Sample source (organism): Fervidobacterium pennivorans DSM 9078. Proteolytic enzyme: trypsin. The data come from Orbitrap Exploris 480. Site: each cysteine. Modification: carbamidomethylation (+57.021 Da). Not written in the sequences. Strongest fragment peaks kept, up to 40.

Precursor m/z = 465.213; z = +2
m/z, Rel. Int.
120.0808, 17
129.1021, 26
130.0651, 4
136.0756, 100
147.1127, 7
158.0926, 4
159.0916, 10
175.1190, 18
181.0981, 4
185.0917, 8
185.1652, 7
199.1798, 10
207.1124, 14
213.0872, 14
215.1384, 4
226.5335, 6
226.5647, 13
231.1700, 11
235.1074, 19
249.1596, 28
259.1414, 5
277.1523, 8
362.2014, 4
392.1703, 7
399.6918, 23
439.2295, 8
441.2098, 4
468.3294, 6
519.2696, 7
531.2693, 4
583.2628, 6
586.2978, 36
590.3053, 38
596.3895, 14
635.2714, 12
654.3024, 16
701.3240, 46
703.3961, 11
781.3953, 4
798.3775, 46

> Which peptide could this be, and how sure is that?
MPDFYTR, confident, 99%

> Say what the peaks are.
175.1190 is y1 +R | 439.2295 is y3 +YT | 586.2978 is y4 +F | 701.3240 is y5 +D | 798.3775 is y6 +P | 399.6918 is y6²⁺ | 158.0926 is y1-NH3 | 259.1414 is y2-NH3 | 185.0917 is int(PD-CO) | 213.0872 is int(PD) | 120.0808 is immonium F | 136.0756 is immonium Y

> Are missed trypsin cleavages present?
The peptide contains none.